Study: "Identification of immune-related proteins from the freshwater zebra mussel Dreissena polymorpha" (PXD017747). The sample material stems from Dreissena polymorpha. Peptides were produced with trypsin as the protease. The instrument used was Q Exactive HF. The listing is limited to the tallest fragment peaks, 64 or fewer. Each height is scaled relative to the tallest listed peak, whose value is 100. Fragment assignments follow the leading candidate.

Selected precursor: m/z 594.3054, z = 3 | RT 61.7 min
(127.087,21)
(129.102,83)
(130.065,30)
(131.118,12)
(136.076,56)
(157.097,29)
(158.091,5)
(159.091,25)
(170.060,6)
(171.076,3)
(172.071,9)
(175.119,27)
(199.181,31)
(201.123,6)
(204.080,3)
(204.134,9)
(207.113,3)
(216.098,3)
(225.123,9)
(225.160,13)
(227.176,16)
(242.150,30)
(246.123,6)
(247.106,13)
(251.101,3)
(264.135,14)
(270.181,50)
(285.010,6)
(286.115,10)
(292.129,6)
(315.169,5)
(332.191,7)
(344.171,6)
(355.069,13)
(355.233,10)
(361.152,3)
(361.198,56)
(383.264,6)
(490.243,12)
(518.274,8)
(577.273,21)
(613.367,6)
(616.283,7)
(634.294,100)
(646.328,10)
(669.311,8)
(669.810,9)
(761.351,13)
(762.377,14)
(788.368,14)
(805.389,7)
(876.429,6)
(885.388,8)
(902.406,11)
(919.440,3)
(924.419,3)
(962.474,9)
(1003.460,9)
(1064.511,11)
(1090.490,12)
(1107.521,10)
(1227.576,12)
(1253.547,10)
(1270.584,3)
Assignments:
175.119	y1 +R
361.198	y2 +W
490.243	y3 +E
577.273	y4 +S
634.294	y5 +G
805.389	y6 +K[+43.0058]
919.440	y7 +N
1107.521	y9 +ST
1270.584	y10 +Y
157.097	b2 +GV
270.181	b3 +L
383.264	b4 +L
646.328	b12²⁺
158.091	y1-NH3
344.171	y2-NH3
616.283	y5-H2O
788.368	y6-NH3
902.406	y7-NH3
1003.460	y8-NH3
1090.490	y9-NH3
1253.547	y10-NH3
129.102	a2
199.181	int(LL-CO)
216.098	int(TN)
227.176	int(LL)
242.150	int(LQ)
251.101	int(YS)
264.135	int(QY-CO)
292.129	int(QY)
355.233	int(LLQ)
136.076	imm Y
159.091	imm W
Interpretation: GVLLQYSTNK[+43.0058]GSEWR [very likely]
Modified residues: carbamylation on K10
Molecular formula: C78H121N23O25
Mass error: +2.2 ppm
Backbone bonds with an ion: 12 of 14
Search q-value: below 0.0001
Protein match: Reelin (DPMN_131701, A0A9D4FR46)